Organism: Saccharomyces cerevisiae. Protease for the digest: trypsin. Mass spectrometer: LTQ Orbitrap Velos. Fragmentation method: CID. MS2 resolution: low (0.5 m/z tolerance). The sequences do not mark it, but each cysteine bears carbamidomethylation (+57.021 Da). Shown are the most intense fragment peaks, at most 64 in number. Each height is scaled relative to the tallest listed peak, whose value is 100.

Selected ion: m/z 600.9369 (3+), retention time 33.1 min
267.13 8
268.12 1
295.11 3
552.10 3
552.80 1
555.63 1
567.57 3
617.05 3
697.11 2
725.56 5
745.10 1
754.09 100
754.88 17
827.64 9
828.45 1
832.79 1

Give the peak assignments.
567.57 -> y10++ | 617.05 -> y11++ +V | 697.11 -> y12++ +C | 725.56 -> y13++ +G | 754.09 -> y14++ +G | 827.64 -> y15++ +F | 295.11 -> b2 +FF | 267.13 -> a2

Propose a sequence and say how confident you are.
FFGGCVSDRDQANEAK
Match probability: 0.99

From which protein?
Trafficking protein particle complex III-specific subunit 85 (TRS85, P46944), residues 66 to 81.

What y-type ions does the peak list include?
y10, y11, y12, y13, y14 and y15.